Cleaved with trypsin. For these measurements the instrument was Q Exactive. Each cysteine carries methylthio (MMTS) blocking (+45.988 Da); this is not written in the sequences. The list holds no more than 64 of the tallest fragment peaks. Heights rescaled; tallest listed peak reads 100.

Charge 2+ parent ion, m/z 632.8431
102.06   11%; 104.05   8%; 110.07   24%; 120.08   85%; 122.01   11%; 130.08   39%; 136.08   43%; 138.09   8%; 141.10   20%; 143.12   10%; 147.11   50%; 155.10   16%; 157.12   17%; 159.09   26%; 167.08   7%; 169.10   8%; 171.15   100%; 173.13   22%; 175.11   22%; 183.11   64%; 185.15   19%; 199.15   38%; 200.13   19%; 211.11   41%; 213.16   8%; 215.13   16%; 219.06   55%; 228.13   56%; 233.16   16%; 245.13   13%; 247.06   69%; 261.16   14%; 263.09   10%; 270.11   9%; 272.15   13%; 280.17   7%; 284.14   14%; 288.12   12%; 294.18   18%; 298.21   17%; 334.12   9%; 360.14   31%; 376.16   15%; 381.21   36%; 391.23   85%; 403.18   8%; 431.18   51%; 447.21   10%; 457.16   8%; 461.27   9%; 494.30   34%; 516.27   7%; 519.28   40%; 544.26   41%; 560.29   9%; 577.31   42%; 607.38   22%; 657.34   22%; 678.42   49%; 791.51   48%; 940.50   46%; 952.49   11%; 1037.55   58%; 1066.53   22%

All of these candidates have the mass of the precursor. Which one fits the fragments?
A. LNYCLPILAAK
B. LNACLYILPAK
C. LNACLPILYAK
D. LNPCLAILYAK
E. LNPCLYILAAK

Which one? D, LNPCLAILYAK.

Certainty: 99%
Assigned peaks: 1037.55: y9; 228.13: b2; 431.18: internal-PCLA; 147.11: y1; 678.42: y6; 791.51: y7; 940.50: y8; 136.08: immonium Y; 211.11: b2-NH3; 544.26: internal-PCLAI; 519.28: y9^2; 381.21: y3; 494.30: y4; 360.14: internal-PCL; 607.38: y5; 657.34: internal-PCLAIL; 298.21: internal-LAI; 447.21: internal-CLAI; 334.12: internal-CLA; 461.27: internal-AILY; 457.16: b4-NH3